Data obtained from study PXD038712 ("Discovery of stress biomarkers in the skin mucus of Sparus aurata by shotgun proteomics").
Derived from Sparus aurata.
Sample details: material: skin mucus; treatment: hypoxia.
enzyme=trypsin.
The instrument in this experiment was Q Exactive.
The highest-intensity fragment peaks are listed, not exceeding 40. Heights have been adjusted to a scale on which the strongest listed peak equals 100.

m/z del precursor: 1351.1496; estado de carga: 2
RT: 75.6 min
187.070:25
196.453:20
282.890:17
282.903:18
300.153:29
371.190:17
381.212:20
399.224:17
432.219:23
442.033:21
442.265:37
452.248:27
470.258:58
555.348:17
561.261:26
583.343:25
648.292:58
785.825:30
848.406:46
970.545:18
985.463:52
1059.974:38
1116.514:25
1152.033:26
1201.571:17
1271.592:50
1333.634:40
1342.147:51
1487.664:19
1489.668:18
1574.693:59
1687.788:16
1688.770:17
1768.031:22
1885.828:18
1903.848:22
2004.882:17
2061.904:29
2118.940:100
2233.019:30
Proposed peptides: {"EGIVAIGGTSEISSEGTQHSISEQER": "99%"}
Modifications: none
Formula: C110H181N33O46
Error: +0.3 ppm
Cleavages seen: 17 of 25
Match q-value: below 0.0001
Protein match: Plastin-3 (LOC115568982, A0A671WPF7)
Order taken from the database: E1-G2, S10-E11, S14-E15, G16-Q18, S20-I21, Q24-R26
Marked peaks:
187.070:25 [b2]
196.453:20 [none]
282.890:17 [none]
282.903:18 [none]
300.153:29 [b3]
371.190:17 [none]
381.212:20 [b4-H2O]
399.224:17 [b4]
432.219:23 [y3]
442.033:21 [none]
442.265:37 [a5]
452.248:27 [b5-H2O]
470.258:58 [b5]
555.348:17 [a6]
561.261:26 [y4]
583.343:25 [b6]
648.292:58 [y5]
785.825:30 [none]
848.406:46 [y7]
970.545:18 [none]
985.463:52 [y8]
1059.974:38 [y20^2]
1116.514:25 [y21^2]
1152.033:26 [y22^2]
1201.571:17 [y23^2]
1271.592:50 [y11]
1333.634:40 [none]
1342.147:51 [p-H2O^2]
1487.664:19 [y13]
1489.668:18 [none]
1574.693:59 [y14]
1687.788:16 [y15]
1688.770:17 [none]
1768.031:22 [none]
1885.828:18 [y17-H2O]
1903.848:22 [y17]
2004.882:17 [y18]
2061.904:29 [y19]
2118.940:100 [y20]
2233.019:30 [none]